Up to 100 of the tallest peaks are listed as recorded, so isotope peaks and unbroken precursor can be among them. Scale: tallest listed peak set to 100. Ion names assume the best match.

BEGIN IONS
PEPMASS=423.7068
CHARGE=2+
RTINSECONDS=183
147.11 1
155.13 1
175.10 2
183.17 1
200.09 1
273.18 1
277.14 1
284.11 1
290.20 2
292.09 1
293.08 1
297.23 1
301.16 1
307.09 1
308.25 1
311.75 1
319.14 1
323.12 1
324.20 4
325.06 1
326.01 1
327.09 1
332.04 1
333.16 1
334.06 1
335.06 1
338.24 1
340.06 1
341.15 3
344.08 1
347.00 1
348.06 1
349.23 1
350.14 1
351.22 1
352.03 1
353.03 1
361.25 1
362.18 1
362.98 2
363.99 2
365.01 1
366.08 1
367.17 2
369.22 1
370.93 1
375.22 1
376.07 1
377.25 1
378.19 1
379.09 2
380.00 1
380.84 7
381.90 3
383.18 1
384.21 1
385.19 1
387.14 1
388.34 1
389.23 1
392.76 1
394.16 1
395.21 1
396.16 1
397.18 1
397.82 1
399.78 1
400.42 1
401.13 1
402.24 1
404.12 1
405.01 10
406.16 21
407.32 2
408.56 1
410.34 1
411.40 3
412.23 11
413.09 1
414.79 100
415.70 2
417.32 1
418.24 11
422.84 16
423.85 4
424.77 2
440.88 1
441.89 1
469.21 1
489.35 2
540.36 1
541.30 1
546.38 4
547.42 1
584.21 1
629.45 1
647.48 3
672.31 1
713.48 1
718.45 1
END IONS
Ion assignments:
| m/z | ion |
|---|---|
| 418.24 | y4 |
| 489.35 | y5 |
| 546.38 | y6 |
| 647.48 | y7 |
| 324.20 | y7++ |
| 341.15 | b4-NH3 |
| 411.40 | b5-H2O |
| 412.23 | b5-NH3 |
| 414.79 | parent-H2O++ |
| 413.09 | b5-NH3 isotope |
| 547.42 | y6 isotope |
Leading candidate: QATGAGADR, confident, 99%
Modifications: none
Chemical formula: C32H55N13O14
Bonds covered: 4 of 8
Protein's organism: Haloferax volcanii
Measured neutral mass: 845.399 Da

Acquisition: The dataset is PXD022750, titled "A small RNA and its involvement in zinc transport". Organism of origin: Haloferax volcanii. Recorded for this sample: strain: H66; genotype: wild type; material: cells; extract: cytosolic fraction; medium: Hv-Ca medium with uracil; time: exponential phase (OD650 0.6-0.74). Digestion of the proteins employed trypsin. Instrument: LTQ Orbitrap Velos, CID. The fragment scans are low resolution (about ±0.5 m/z).